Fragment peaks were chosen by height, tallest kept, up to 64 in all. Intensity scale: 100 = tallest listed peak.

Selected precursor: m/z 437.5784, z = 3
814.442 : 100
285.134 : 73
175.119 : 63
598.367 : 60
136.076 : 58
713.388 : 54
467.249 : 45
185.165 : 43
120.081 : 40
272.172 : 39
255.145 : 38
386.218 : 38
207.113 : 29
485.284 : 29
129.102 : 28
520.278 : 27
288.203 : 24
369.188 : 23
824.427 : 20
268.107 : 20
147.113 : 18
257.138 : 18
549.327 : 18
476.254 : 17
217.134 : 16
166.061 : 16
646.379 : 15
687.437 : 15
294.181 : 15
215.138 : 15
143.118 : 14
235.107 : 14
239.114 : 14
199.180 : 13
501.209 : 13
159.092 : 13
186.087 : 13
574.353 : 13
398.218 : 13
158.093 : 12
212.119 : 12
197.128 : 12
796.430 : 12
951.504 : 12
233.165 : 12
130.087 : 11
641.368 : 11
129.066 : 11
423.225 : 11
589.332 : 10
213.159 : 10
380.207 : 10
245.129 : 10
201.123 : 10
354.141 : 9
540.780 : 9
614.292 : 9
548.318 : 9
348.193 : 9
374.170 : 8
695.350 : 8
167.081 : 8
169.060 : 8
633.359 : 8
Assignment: VLFHTDLVNPR (very high, 99%)
Modified residues: none
Formula: C60H95N17O16
Mass error: -0.7 ppm
Intensity explained: 60%
Backbone bonds with an ion: 9 of 10
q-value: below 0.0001
Precursor neutral mass: 1309.713 Da
Order not shown by the fragments: V1-L2
Peak identities:
175.119  y1 +R
272.172  y2 +P
386.218  y3 +N
485.284  y4 +V
598.367  y5 +L
713.388  y6 +D
814.442  y7 +T
951.504  y8 +H
476.254  y8^2+
213.159  b2 +VL
520.278  b9^2+
158.093  y1-NH3
255.145  y2-NH3
369.188  y3-NH3
348.193  y6-H2O^2+
796.430  y7-H2O
467.249  y8-H2O^2+
540.780  y9-H2O^2+
695.350  b6-H2O
185.165  a2
239.114  internal HT
257.138  internal FH-CO
285.134  internal FH
354.141  internal HTD
398.218  internal LFH
501.209  internal FHTD
120.081  immonium F

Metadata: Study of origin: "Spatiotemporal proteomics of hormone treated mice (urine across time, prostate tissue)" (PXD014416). The material is from Mus musculus. Conditions of this sample: material: prostate; treatment: untreated; time: 8 weeks. Digest: trypsin. The measurements used Q Exactive as the mass spectrometer and HCD for fragmentation.